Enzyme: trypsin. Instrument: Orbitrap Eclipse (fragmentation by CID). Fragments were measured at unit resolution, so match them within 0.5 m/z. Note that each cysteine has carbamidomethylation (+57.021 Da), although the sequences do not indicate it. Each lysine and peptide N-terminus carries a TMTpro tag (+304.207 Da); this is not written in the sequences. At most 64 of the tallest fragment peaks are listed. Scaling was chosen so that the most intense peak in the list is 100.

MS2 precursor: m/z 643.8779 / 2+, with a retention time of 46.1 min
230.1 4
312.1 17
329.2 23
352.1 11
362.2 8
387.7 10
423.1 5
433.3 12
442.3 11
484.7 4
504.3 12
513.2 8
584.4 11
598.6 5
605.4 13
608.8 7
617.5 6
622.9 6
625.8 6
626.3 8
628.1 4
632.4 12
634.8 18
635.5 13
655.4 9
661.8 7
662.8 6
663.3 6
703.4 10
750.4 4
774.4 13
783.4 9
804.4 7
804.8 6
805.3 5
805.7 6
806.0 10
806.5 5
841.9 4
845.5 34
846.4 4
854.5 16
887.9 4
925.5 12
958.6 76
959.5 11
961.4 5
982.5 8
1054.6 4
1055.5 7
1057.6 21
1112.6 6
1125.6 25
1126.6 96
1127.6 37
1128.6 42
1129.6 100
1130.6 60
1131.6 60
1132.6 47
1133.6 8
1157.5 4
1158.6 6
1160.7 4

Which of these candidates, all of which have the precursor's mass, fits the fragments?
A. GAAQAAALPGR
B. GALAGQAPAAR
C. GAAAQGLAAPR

A, namely GAAQAAALPGR.

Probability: 99%
Labelled peaks: 312.1 is y3-NH3, 329.2 is y3, 362.2 is b1, 433.3 is b2, 442.3 is y4, 504.3 is b3, 513.2 is y5, 584.4 is y6, 632.4 is b4, 634.8 is p-H2O²⁺, 655.4 is y7, 703.4 is b5, 774.4 is b6, 783.4 is y8, 845.5 is b7, 846.4 is b7 M+1, 854.5 is y9, 925.5 is y10, 958.6 is b8, 959.5 is b8 M+1, 1055.5 is b9, 1112.6 is b10